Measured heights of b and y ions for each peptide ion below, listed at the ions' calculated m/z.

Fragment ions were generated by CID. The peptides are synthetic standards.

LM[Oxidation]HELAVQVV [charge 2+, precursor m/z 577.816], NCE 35
217.155 40 y2
345.213 60 y3
398.186 10 b3
405.713 20 b7²⁺
444.282 20 y4
447.756 20 y8²⁺
469.742 300 b8²⁺
515.319 20 y5
519.276 999 b9²⁺
521.273 20 y9²⁺
527.228 40 b4
640.312 30 b5
711.349 50 b6
810.418 210 b7
938.476 180 b8
1037.545 10 b9

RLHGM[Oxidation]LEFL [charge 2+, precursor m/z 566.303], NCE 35
232.640 10 b4²⁺
270.192 40 b2
279.170 160 y2
306.158 40 b5²⁺
407.251 110 b3
408.213 30 y3
427.221 599 b7²⁺
464.273 20 b4
500.755 999 b8²⁺
521.297 20 y4
611.308 60 b5
724.392 70 b6
725.354 50 y6
853.435 340 b7
862.413 40 y7
1000.503 30 b8

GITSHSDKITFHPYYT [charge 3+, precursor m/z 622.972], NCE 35
283.129 50 y2
470.248 80 b9²⁺
520.772 50 b10²⁺
543.245 120 y4
583.283 460 b6
585.303 40 y9²⁺
594.306 40 b11²⁺
662.836 470 b12²⁺
680.304 20 y5
686.333 20 y11²⁺
698.310 30 b7
711.362 20 b13²⁺
754.862 40 y12²⁺
792.894 569 b14²⁺
798.378 70 y13²⁺
826.405 60 b8
827.372 60 y6
848.902 320 y14²⁺
874.426 999 b15²⁺
928.420 70 y7
1041.504 10 y8

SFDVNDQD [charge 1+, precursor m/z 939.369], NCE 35
350.135 130 b3
377.130 50 y3
449.203 140 b4
491.173 450 y4
563.246 250 b5
590.242 220 y5
678.273 839 b6
705.269 360 y6
806.332 999 b7
852.337 10 y7

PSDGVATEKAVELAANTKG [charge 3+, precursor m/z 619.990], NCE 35
185.092 23 b2
204.134 23 y2
300.119 186 b3
305.182 46 y3
337.695 23 y7²⁺
357.140 116 b4
402.217 46 y8²⁺
419.225 139 y4
443.219 46 b9²⁺
451.751 23 y9²⁺
456.209 232 b5
478.738 139 b10²⁺
487.269 372 y10²⁺
490.262 372 y5
527.246 302 b6
528.272 256 b11²⁺
551.317 116 y11²⁺
561.299 534 y6
592.793 256 b12²⁺
628.294 93 b7
649.335 209 b13²⁺
666.362 163 y13²⁺
674.383 372 y7
684.854 163 b14²⁺
701.880 883 y14²⁺
720.372 93 b15²⁺
751.415 209 y15²⁺
757.336 163 b8
777.394 116 b16²⁺
779.925 302 y16²⁺
803.426 488 y8
827.918 209 b17²⁺
837.439 999 y17²⁺
880.955 929 y18²⁺
885.431 209 b9
891.965 46 b18²⁺
902.494 232 y9
956.468 93 b10
973.531 163 y10
1055.537 70 b11
1184.579 46 b12

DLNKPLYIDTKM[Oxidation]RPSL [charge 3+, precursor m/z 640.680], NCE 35
229.118 30 b2
316.187 20 y3
343.161 20 b3
374.213 30 y6²⁺
424.737 310 y7²⁺
472.288 30 y4
482.250 30 y8²⁺
538.792 30 y9²⁺
568.309 20 b5
587.311 30 b10²⁺
619.323 999 y5
676.866 10 y11²⁺
681.393 20 b6
725.392 599 y12²⁺
747.418 40 y6
789.440 110 y13²⁺
802.927 20 b13²⁺
844.456 70 b7
846.461 200 y14²⁺
848.466 40 y7
894.969 20 b15²⁺
957.540 30 b8
963.493 40 y8
1072.567 130 b9

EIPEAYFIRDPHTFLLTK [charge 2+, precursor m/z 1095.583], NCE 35
361.245 20 y3
474.329 30 y4
540.266 10 b5
621.397 40 y5
703.330 20 b6
722.445 50 y6
785.388 40 b13²⁺
825.954 20 y13²⁺
850.398 150 b7
858.923 60 b14²⁺
859.504 60 y7
861.472 120 y14²⁺
915.465 220 b15²⁺
925.994 10 y15²⁺
956.556 779 y8
963.482 150 b8
972.007 230 b16²⁺
974.520 390 y16²⁺
1022.531 150 b17²⁺
1031.062 80 y17²⁺
1071.583 30 y9
1119.583 50 b9
1227.684 80 y10
1234.610 999 b10
1340.769 30 y11
1468.722 50 b12
1487.837 40 y12
1569.770 30 b13
1650.900 30 y13
1716.838 30 b14
1829.922 20 b15

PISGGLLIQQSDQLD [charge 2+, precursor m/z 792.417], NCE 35
247.129 53 y2
298.176 40 b3
375.187 40 y3
412.219 13 b5
490.214 40 y4
525.303 107 b6
577.246 107 y5
638.387 266 b7
705.305 306 y6
751.471 999 b8
833.364 812 y7
879.530 280 b9
946.448 253 y8
1007.588 200 b10
1059.532 147 y9
1094.620 93 b11
1209.647 53 b12
1229.637 27 y11
1286.659 67 y12
1337.706 173 b13

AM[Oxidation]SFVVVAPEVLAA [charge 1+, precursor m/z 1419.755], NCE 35
552.249 10 b5
599.340 140 y6
651.317 50 b6
670.377 190 y7
750.385 110 b7
769.445 80 y8
821.423 390 b8
868.514 50 y9
918.475 10 b9
967.582 20 y10
1047.518 140 b10
1114.651 20 y11
1146.586 529 b11
1201.683 20 y12
1259.670 759 b12
1330.708 999 b13
1348.718 40 y13

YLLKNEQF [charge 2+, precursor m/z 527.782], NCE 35
166.086 160 y1
277.155 579 b2
294.145 50 y2
381.213 40 b6²⁺
390.239 190 b3
423.187 40 y3
445.243 599 b7²⁺
446.250 10 y7²⁺
518.334 529 b4
537.230 20 y4
632.377 20 b5
665.325 210 y5
761.419 240 b6
778.409 999 y6
889.478 430 b7
891.493 40 y7

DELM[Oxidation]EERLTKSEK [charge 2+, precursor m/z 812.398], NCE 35
363.187 666 y3
631.308 333 b10²⁺
674.824 666 b11²⁺
690.364 999 y11²⁺
739.346 999 b12²⁺
754.885 666 y12²⁺
1133.514 666 b9
1261.609 666 b10

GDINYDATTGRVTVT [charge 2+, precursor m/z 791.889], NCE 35
320.182 20 y3
400.183 10 b4
419.250 20 y4
563.246 50 b5
575.351 30 y5
582.768 20 b11²⁺
632.373 160 y6
678.273 40 b6
682.826 240 b13²⁺
705.865 80 y13²⁺
732.360 999 b14²⁺
733.420 160 y7
749.310 50 b7
834.468 100 y8
850.358 50 b8
905.505 70 y9
951.405 40 b9
1008.427 10 b10
1020.532 130 y10
1164.528 130 b11
1183.595 40 y11
1263.596 180 b12
1297.638 20 y12
1364.644 100 b13

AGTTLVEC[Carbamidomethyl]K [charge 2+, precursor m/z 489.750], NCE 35
230.114 71 b3
307.143 214 y2
425.721 642 y7²⁺
436.186 500 y3
444.245 428 b5
535.254 999 y4
543.314 214 b6
648.339 357 y5
672.356 71 b7
749.386 285 y6